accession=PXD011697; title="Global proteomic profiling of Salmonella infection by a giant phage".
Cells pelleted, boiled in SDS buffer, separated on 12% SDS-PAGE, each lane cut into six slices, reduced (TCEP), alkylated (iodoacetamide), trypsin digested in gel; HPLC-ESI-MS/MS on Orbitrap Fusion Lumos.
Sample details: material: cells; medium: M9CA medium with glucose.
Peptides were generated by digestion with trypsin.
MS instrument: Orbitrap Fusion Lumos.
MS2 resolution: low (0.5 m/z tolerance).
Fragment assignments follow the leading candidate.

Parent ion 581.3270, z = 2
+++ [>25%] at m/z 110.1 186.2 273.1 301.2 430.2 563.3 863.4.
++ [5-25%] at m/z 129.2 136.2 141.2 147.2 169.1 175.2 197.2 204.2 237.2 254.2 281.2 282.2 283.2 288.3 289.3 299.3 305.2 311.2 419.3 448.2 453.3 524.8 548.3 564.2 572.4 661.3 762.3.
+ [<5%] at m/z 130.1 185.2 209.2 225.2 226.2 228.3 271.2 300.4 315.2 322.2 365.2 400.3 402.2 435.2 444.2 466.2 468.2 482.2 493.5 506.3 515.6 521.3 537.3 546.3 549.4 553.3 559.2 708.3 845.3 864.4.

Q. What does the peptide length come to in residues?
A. A total of 10 residues.

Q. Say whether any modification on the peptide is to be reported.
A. Yes - carbamidomethylation on K2.

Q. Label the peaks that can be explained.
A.
129.2	y1-H2O
147.2	y1
186.2	y2-H2O
204.2	y2
271.2	a2
281.2	b2-H2O
282.2	b2-NH3
288.3	y3-NH3
299.3	b2
305.2	y3
400.3	b3
402.2	y4-NH3
419.3	y4
524.8	y9++
548.3	y5
549.4	y5 isotope
572.4	p-H2O++
661.3	y6
762.3	y7
863.4	y8
864.4	y8 isotope

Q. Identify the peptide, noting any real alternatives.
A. LK[+57.0215]TTIENTGK
Conf.: 90%

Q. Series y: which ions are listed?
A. y1, y2, y3, y4, y5, y6, y7, y8 and y9.

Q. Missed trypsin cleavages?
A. None were missed.